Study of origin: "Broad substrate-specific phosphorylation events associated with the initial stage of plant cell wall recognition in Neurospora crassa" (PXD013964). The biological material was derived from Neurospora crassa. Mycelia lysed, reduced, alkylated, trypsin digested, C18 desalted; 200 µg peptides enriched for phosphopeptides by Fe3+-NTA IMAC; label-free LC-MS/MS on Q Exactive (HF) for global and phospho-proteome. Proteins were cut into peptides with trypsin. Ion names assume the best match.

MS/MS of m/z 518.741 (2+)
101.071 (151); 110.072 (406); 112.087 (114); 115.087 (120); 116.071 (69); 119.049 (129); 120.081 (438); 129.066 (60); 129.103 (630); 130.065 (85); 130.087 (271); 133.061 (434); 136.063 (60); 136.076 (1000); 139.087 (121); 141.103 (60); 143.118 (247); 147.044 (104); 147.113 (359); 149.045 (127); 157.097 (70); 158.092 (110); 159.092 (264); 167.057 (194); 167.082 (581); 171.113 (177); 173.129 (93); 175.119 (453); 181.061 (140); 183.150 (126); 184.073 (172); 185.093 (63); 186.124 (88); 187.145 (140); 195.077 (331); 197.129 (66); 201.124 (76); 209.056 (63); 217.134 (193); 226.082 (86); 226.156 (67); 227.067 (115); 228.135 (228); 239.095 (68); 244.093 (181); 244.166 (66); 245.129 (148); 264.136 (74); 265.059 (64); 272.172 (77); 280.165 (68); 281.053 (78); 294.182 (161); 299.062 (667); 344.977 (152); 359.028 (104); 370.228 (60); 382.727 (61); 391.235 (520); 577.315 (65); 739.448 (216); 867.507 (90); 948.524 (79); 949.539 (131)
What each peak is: Imm-Q (101.071), Imm-F (120.081), y1-H2O (129.103), y1-NH3 (130.087), y1 (147.113), Imm-W (159.092), b2-H2O (226.082), b2-NH3 (227.067), b2 (244.093), y2 (294.182), y3 (391.235), y4 (577.315)
Putative peptide: DQESWPFK (confidence 0.99)
Elemental formula: C48H65N11O15
Explained intensity: 27%
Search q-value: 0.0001
Precursor neutral mass: 1035.467 Da
Residues whose order the peaks leave open: D1-Q2, E3-S4